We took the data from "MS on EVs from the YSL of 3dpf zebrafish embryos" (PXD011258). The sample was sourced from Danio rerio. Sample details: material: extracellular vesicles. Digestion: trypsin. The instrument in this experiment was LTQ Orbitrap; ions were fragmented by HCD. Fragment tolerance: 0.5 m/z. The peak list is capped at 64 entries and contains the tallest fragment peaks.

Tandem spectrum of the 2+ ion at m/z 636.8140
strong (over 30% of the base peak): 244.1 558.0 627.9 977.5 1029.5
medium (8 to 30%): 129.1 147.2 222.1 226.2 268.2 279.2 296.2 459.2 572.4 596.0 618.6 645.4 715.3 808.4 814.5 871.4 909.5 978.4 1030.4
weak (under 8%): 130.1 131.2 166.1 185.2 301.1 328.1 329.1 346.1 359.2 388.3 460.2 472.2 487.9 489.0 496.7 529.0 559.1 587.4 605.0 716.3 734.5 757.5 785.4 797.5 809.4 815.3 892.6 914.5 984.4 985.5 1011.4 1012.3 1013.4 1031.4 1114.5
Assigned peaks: 147.2 -> y1 +K, 244.1 -> y2 +P, 359.2 -> y3 +D, 715.3 -> y6 +INE, 814.5 -> y7 +V, 977.5 -> y8 +Y, 296.2 -> b2 +TH[+57.0215], 459.2 -> b3 +Y, 785.4 -> b6 +VIN, 914.5 -> b7 +E, 1029.5 -> b8 +D, 129.1 -> y1-H2O, 226.2 -> y2-H2O, 1011.4 -> b8-H2O, 268.2 -> a2, 627.9 -> prec-H2O^2, 460.2 -> b3+i, 815.3 -> y7+i, 978.4 -> y8+i, 1030.4 -> b8+i
Candidate peptides:
1. TH[+57.0215]YVINEDPK | more likely than not
2. [+57.0215]-THYVINEDPK | less likely
Too few site-determining ions to place the modification firmly.
Measured neutral mass: 1271.613 Da